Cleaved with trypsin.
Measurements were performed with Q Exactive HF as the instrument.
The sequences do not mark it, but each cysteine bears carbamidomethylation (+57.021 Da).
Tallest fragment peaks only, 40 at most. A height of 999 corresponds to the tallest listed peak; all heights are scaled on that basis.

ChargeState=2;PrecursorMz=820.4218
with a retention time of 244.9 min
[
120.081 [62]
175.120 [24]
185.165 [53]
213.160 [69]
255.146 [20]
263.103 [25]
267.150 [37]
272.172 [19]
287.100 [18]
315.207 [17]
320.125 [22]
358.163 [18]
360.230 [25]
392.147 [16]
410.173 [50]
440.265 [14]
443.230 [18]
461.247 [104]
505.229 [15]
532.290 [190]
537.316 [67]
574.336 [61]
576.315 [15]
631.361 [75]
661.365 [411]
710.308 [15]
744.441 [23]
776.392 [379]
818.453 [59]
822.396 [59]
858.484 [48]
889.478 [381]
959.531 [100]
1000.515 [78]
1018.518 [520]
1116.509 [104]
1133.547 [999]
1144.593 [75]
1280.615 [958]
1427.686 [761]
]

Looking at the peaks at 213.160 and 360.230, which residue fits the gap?
The spacing comes out at 147.070. That corresponds to phenylalanine (F), residue mass 147.068.

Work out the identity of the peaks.
y1 = 175.120; y4 = 461.247; y5 = 574.336; y6 = 661.365; y7 = 776.392; y8 = 889.478; y9 = 1018.518; y10 = 1133.547; y11 = 1280.615; y12 = 1427.686; b2 = 213.160; b3 = 360.230; y9-18 = 1000.515; a2 = 185.165; FD internal = 263.103; DEL internal = 358.163; FDE internal = 392.147; FFD internal = 410.173; FDEL internal = 505.229; imm. F = 120.081

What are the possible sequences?
VLFFDELDSIGTQR
Match confidence: 99%
Other contenders: none close